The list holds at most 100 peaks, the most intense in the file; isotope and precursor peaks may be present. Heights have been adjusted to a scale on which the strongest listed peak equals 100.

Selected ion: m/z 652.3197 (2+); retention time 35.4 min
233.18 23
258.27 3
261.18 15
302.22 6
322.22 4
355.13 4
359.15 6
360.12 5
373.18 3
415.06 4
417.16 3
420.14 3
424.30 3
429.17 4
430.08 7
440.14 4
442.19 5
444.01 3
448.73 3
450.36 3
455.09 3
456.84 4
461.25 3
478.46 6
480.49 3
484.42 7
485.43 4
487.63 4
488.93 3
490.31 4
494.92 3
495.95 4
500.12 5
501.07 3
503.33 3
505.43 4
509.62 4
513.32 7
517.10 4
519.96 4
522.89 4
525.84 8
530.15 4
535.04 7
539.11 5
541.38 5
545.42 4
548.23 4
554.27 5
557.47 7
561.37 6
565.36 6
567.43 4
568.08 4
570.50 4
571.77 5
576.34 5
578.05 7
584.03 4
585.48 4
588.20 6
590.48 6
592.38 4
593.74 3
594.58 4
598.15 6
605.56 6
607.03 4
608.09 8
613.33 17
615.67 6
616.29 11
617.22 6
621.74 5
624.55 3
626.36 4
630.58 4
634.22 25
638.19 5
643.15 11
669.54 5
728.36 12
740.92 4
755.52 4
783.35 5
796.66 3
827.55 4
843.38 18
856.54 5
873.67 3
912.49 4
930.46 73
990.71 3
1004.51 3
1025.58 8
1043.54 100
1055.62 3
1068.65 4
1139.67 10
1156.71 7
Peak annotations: y2 +FR 322.22, y3 +Q 450.36, y4 +Y 613.33, y5 +D 728.36, y6 +D 843.38, y7 +S 930.46, y8 +L 1043.54, b2 +FL 261.18, b4 +LS 461.25, b5 +D 576.34, a2 233.18, precursor-H2O^2 643.15
Interpretation: FLLSDDYQFR
Confidence: 0.99
Elemental formula: C61H86N14O18
Precursor error: +0.3 ppm
Intensity explained: 40%
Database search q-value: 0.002
Order taken from the database: F1-L2, F9-R10

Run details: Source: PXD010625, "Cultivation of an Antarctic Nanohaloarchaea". The sample: run type: fraction series; organism: Candidatus Nanohaloarchaeum antarcticus with Halorubrum lacusprofundi (enrichment co-culture); material: cells (whole cell protein extract); extract: SDS-PAGE gel slice, in-gel trypsin digest; fraction: gel slice 175-315 kDa. Proteolysis: trypsin. Instrument = Orbitrap Fusion Lumos. Fragments were measured at unit resolution, so match them within 0.5 m/z.